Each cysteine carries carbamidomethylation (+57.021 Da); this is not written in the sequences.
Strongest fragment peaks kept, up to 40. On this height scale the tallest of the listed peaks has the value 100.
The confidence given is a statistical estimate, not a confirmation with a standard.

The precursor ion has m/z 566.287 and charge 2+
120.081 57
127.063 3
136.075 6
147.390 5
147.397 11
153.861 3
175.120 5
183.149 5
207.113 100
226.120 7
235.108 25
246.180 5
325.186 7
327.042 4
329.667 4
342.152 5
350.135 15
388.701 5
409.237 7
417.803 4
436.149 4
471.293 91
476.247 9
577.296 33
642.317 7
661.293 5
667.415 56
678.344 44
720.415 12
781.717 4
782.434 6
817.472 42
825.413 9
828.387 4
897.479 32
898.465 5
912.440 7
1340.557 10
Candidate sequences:
  SFDDPVPQVK 99%
Modifications: none
Formula: C51H78N12O17
Calculated monoisotopic mass: 1130.5608 Da
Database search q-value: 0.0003
Source protein: Uncharacterized protein LOC113507609 isoform X1 (LOC113507609, A0A7E5X1H3)
Organism: Trichoplusia ni
Precursor neutral mass: 1130.559 Da
Fragment ions:
207.113: a2
471.293: y4
120.081: imm F
667.415: y6
897.479: y8
235.108: b2
350.135: b3
226.120: int(PQ)
325.186: int(VPQ)
782.434: y7
661.293: b6
246.180: y2

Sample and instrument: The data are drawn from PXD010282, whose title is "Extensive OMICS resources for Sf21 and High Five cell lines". The study's record names Spodoptera frugiperda and Trichoplusia ni. Sample conditions: strain: High Five; material: cells; extract: tryptic peptides, high pH reversed-phase prefractionated; method: MaxQuant Andromeda peak list, HCD FTMS. Cleavage enzyme: trypsin. Note that fragments of known charge are reported as if singly charged.